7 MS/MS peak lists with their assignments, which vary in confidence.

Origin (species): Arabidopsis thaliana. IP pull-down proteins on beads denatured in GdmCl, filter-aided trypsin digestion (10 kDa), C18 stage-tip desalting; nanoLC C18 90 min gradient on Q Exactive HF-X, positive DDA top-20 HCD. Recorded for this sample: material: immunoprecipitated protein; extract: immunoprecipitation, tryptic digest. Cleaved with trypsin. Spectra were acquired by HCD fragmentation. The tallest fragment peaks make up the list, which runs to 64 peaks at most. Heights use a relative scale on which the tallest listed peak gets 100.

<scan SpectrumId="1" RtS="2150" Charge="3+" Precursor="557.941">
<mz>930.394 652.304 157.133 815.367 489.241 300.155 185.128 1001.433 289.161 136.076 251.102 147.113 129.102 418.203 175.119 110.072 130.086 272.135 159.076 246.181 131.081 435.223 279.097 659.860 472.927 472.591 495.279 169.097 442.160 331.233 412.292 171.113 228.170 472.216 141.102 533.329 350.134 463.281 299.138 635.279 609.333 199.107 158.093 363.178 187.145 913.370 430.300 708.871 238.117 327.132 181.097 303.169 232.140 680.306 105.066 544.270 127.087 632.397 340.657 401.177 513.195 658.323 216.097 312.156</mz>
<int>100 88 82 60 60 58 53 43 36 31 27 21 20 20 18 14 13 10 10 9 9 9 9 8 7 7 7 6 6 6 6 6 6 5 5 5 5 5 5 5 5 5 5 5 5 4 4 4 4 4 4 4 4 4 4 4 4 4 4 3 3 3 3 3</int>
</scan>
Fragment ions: y1 147.113, y2 246.181, y5 533.329, y6 632.397, y9++ 544.270, y11++ 658.323, b2 159.076, y1-H2O 129.102, y1-NH3 130.086, y2-H2O 228.170, y9-H3PO4++ 495.279, y11-H3PO4++ 609.333, y12-H3PO4++ 659.860, b3-H2O 238.117, a2 131.081, imm. H 110.072
Top hit: TGPTLDHT(ph)HVSTVVK - probable, 85%

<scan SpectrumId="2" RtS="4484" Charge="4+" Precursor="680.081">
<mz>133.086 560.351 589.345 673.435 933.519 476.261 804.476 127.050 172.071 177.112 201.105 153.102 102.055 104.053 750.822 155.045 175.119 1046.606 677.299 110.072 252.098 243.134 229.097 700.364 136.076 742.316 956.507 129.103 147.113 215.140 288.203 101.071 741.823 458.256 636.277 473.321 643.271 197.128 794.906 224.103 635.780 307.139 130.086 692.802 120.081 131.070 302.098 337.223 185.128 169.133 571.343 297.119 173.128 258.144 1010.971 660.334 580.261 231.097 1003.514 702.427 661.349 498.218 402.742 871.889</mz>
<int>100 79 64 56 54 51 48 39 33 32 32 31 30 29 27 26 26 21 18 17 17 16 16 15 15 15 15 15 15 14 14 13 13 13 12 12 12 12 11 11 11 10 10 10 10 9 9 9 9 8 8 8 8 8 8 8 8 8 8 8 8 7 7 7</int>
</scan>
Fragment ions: y1 175.119, y2 288.203, y3 473.321, y4 560.351, y5 673.435, y5++ 337.223, y6 804.476, y6++ 402.742, y7 933.519, y8 1046.606, b2 172.071, y7-H2O++ 458.256, b2-NH3 155.045, b3-NH3 252.098, imm. Q 101.071, imm. E 102.055, imm. M 104.053, imm. H 110.072, imm. F 120.081
Top hit: GNPMSEQGVHEFQTEIEMLSK(cam)LR - uncertain, 40%

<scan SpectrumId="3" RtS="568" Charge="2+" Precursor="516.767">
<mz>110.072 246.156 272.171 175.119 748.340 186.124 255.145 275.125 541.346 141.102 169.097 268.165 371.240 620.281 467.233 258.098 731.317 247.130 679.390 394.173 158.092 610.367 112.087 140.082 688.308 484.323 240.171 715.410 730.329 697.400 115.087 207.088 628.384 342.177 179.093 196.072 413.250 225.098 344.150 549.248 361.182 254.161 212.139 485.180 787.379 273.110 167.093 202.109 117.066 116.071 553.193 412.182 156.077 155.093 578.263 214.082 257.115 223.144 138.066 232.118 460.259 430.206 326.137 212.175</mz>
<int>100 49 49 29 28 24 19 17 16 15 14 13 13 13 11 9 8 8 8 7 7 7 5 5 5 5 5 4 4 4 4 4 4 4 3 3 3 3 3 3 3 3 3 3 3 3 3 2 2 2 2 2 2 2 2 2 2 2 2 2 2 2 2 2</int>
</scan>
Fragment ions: y1 175.119, y2 246.156, y3 361.182, y5 620.281, y6 748.340, y7++ 467.233, b3 413.250, b6 787.379, y1-NH3 158.092, y6-H2O 730.329, y6-NH3 731.317, b2-NH3 268.165, imm. R-NH3 112.087
Top hit: VK(cam)QC(cam)VDAR - probable, 90%

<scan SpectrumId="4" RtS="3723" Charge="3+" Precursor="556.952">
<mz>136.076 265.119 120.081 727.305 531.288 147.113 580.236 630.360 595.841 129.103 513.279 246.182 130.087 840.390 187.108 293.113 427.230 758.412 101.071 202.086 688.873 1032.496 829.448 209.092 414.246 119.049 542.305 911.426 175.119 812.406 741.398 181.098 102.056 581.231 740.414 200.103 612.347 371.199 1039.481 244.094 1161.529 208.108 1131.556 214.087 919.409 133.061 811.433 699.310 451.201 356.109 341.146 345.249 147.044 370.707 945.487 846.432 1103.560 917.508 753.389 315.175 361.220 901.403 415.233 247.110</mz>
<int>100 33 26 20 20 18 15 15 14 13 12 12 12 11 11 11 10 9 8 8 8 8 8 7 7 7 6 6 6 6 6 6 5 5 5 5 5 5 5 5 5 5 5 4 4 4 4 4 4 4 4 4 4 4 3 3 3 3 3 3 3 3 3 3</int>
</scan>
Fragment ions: y1 147.113, y2 246.182, y3 345.249, y10++ 595.841, y12++ 688.873, y13++ 753.389, b2 293.113, y1-H2O 129.103, y1-NH3 130.087, a2 265.119, imm. E 102.056, imm. F 120.081, imm. Y 136.076
Top hit: YEADFRPNMSIVVK - probable, 90%

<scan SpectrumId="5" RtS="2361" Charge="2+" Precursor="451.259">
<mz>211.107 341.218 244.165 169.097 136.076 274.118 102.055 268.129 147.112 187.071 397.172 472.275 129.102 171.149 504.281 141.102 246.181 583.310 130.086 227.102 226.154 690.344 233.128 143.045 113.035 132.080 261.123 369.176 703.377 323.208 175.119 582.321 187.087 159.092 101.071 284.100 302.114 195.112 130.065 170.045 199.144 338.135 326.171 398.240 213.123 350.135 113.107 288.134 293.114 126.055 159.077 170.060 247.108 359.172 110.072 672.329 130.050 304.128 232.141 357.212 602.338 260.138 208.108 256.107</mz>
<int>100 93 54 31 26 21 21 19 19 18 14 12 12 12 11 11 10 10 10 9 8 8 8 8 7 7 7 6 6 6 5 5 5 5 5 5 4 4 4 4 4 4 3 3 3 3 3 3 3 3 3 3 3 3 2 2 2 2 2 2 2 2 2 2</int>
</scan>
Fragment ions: y1 147.112, y2 244.165, y6 703.377, b2 199.144, y1-H2O 129.102, y1-NH3 130.086, y2-H2O 226.154, y4-H2O 398.240, a2 171.149, imm. W 159.092
Top hit: VVTWATPK - secure, 98%

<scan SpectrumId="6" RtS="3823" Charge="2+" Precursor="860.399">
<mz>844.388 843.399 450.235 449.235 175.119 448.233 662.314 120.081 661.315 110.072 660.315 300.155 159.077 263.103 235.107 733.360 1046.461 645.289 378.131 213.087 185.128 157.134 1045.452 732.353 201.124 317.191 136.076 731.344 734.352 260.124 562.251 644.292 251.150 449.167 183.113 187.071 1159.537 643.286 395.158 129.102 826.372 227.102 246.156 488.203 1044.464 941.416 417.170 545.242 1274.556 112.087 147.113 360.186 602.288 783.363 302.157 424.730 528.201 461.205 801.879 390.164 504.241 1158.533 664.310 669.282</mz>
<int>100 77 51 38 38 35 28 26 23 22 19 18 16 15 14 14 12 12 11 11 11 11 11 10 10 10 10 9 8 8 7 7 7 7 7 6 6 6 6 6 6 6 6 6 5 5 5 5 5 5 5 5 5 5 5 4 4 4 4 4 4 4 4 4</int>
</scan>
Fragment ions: y1 175.119, y2 246.156, y3 317.191, y4 448.233, y6 660.315, y7 731.344, y8 844.388, b2 185.128, b3 300.155, b5 562.251, y6-NH3 643.286, y9-NH3 941.416, a2 157.134, internal-DFD 378.131, internal-ADFD 449.167, imm. R-NH3 112.087, imm. F 120.081
Top hit: IADFDLSNP(ox)APDMAAR - uncertain, 40%

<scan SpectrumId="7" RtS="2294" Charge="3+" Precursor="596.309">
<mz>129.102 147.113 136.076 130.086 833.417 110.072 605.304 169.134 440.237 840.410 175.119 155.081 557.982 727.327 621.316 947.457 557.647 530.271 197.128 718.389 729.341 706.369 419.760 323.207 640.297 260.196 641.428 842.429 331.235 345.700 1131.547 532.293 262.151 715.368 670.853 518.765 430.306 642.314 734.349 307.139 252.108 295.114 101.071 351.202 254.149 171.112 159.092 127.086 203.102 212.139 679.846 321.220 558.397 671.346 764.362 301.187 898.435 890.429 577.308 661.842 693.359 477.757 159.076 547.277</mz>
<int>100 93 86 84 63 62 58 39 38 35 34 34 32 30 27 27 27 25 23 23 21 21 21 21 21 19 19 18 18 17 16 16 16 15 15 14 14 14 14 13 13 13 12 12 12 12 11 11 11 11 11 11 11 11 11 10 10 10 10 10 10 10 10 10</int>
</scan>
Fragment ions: y1 147.113, y2 260.196, y3 331.235, y4 430.306, y5 558.397, y9++ 477.757, b5 605.304, b6 718.389, b7 833.417, b8 890.429, b9 947.457, b14++ 764.362, y1-H2O 129.102, y1-NH3 130.086, y6-H3PO4 641.428, y6-H3PO4++ 321.220, y8-H2O++ 440.237, b11-H3PO4 1131.547, b13-H3PO4++ 679.846, b14-H3PO4++ 715.368, a5 577.308, internal-GT 159.076, internal-VA 171.112, imm. Y 136.076
Top hit: VYRGEIDGGTT(ph)KVAIK - probable, 90%; VYRGEIDGGT(ph)TKVAIK - outside chance, 5%